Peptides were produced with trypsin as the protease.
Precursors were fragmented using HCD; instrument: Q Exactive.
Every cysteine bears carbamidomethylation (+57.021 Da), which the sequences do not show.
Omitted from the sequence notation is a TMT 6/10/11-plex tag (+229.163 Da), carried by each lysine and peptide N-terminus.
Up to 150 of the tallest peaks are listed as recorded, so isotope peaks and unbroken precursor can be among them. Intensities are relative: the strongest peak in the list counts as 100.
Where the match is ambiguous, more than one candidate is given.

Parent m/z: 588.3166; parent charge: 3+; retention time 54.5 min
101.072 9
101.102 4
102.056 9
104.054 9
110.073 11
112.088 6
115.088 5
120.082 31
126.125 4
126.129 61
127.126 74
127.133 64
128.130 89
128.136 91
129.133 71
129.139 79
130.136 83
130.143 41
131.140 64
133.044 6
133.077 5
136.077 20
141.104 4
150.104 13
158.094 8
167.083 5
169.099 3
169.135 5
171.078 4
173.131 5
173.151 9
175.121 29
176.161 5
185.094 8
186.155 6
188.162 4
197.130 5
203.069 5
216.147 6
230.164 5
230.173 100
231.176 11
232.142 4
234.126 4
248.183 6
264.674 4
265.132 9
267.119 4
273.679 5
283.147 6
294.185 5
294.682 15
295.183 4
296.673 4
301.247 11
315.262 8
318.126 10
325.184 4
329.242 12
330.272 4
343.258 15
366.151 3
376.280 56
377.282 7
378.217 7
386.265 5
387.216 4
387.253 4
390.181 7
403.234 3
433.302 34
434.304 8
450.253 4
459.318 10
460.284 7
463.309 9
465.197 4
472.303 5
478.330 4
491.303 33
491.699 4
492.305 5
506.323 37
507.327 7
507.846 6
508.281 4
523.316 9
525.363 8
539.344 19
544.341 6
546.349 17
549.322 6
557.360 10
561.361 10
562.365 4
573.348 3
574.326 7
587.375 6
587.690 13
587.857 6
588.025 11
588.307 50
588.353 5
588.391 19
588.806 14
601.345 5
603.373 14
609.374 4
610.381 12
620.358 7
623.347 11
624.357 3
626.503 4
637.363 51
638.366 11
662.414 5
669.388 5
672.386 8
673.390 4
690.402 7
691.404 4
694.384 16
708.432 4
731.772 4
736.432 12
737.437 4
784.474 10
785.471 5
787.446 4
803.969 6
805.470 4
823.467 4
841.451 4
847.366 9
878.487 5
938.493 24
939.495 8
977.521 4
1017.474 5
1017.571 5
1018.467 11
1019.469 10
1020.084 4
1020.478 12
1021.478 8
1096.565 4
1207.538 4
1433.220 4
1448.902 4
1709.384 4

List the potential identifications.
- LYMVSDASGSM(+15.99)K: confident

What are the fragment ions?
230.17 (tag ion) | 128.14 (tag reporter) | 128.13 (tag reporter) | 130.14 (tag reporter) | 129.14 (tag reporter) | 127.13 (tag reporter) | 129.13 (tag reporter) | 127.13 (tag reporter) | 131.14 (tag reporter) | 126.13 (tag reporter) | 376.28 (y1) | 637.36 (b3) | 130.14 (tag reporter) | 506.32 (b2) | 938.49 (b6) | 136.08 (Y immonium) | 546.35 (y3-CH4SO) | 343.26 (b1) | 603.37 (y4-CH4SO) | 736.43 (b4) | 231.18 (tag ion 13C) | 638.37 (b3 13C) | 459.32 (y2-CH4SO) | 523.32 (y2) | 104.05 (M immonium) | 939.50 (b6 13C) | 315.26 (a1) | 507.33 (b2 13C) | 377.28 (y1 13C) | 690.40 (y5-CH4SO) | 325.18 (y4-H2O(2+)) | 478.33 (a2) | 609.37 (a3) | 126.13 (tag reporter) | 296.67 (y3-H2O(2+)) | 1096.57 (b8) | 737.44 (b4 13C) | 823.47 (b5) | 691.40 (y5-CH4SO 13C)

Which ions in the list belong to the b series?
b1, b2, b3, b4, b5, b6 and b8.

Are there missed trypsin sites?
The peptide contains none.